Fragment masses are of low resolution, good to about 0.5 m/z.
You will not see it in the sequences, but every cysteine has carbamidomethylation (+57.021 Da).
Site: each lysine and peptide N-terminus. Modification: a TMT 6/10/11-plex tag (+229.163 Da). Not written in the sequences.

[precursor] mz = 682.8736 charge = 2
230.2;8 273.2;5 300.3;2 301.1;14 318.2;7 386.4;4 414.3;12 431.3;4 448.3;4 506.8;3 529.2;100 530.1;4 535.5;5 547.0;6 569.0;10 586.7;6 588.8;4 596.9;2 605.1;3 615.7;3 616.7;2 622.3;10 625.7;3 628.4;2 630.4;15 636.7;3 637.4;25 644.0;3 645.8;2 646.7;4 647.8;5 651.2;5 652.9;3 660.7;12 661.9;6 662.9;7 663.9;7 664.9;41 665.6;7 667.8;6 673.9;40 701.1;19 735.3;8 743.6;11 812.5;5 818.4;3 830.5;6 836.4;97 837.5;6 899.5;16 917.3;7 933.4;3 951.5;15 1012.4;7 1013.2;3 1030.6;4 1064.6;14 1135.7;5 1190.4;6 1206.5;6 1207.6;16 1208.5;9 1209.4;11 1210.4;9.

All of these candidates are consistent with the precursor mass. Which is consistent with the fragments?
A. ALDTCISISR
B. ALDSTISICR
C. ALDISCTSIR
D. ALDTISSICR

Final answer: D, ALDTISSICR. Matched b and y ions stand at 9 for A, 13 for B, 8 for C and 16 for D.

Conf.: 0.99
Annotated peaks:
* 529.2 = b3
* 836.4 = y7
* 673.9 = p-H2O++
* 899.5 = b7-H2O
* 630.4 = b4
* 951.5 = y8
* 301.1 = b1
* 1064.6 = y9
* 414.3 = b2
* 743.6 = b5
* 622.3 = y5
* 735.3 = y6
* 318.2 = y2-NH3
* 837.5 = y7 isotope
* 830.5 = b6
* 812.5 = b6-H2O
* 273.2 = a1
* 530.1 = b3 isotope
* 386.4 = a2
* 1030.6 = b8
* 448.3 = y3
* 933.4 = y8-H2O
* 818.4 = y7-H2O